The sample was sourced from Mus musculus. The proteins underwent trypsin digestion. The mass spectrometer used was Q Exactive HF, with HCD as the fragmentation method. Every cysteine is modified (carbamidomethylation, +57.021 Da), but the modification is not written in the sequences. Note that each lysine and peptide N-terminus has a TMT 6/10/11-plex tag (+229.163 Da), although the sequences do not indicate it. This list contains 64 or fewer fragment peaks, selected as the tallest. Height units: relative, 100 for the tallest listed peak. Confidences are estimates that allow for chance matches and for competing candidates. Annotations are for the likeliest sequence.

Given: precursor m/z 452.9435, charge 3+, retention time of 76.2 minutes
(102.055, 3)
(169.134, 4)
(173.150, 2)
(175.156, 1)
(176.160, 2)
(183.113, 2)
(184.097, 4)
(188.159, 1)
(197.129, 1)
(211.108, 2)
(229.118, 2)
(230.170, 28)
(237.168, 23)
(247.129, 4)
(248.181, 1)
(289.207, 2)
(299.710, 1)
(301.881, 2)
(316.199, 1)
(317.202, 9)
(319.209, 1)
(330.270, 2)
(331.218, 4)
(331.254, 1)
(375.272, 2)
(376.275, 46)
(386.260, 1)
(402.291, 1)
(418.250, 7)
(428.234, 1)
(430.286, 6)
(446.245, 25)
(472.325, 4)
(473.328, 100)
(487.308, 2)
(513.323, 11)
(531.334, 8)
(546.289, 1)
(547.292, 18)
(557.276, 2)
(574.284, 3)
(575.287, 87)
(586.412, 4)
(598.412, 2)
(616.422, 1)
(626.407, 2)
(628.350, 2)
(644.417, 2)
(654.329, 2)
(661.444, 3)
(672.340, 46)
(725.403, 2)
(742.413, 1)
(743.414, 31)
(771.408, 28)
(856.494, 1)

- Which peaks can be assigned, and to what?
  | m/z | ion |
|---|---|
| 376.275 | y_1 +K |
| 473.328 | y_2 +P |
| 237.168 | y_2²⁺ |
| 586.412 | y_3 +I |
| 317.202 | b_1 +S |
| 446.245 | b_2 +E |
| 575.287 | b_3 +E |
| 672.340 | b_4 +P |
| 771.408 | b_5 +V |
| 428.234 | b_2-H2O |
| 557.276 | b_3-H2O |
| 654.329 | b_4-H2O |
| 289.207 | a_1 |
| 418.250 | a_2 |
| 547.292 | a_3 |
| 743.414 | a_5 |
| 169.134 | int PV-CO |
| 197.129 | int PV |
| 102.055 | imm E |
| 230.170 | whole tag |

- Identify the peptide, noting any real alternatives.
  SEEPVIPK [99%]

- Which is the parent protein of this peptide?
  Titin (Ttn, A2ASS6), residues 32105 to 32112.